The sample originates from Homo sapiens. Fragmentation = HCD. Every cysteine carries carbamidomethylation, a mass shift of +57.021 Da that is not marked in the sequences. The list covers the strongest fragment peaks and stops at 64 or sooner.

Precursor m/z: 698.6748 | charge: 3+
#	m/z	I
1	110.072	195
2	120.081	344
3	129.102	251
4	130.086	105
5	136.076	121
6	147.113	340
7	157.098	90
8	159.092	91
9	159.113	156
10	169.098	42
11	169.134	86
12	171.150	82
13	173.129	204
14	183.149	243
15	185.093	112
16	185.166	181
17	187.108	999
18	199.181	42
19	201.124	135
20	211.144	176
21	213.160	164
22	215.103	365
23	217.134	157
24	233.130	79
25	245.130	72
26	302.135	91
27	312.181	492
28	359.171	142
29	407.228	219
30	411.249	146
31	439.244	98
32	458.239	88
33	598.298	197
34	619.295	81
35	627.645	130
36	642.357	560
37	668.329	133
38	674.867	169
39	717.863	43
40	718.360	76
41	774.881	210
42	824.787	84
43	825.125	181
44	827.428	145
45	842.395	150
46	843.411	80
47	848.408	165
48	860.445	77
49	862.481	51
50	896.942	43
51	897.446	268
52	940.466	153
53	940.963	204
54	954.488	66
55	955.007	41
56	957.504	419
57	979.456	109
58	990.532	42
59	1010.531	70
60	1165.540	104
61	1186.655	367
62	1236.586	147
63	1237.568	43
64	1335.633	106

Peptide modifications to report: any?
Nope.

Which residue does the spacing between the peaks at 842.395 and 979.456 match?
The observed gap, 137.061, agrees with the residue mass of histidine (H), 137.059.

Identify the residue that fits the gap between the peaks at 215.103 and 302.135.
Spacing 87.032 -> serine (S), residue mass 87.032.

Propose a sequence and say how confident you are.
DVSPFNVVAWHGNYTPYK, 99%

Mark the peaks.
- 187.11: a2
- 215.10: b2
- 120.08: Imm-F
- 147.11: y1
- 129.10: y1-H2O
- 407.23: y3
- 774.88: y13(2+)
- 940.96: y16(2+) 13C
- 598.30: y15(3+)
- 110.07: Imm-H
- 848.41: y14(2+)
- 940.47: y16(2+)
- 842.40: y7
- 1236.59: y10
- 359.17: internal PFN
- 668.33: y11(2+)
- 136.08: Imm-Y
- 979.46: y8
- 1335.63: y11
- 130.09: y1-NH3
- 1165.54: y9
- 159.09: Imm-W
- 302.14: b3
- 458.24: internal PFNV
- 717.86: y12(2+)
- 896.94: y15(2+)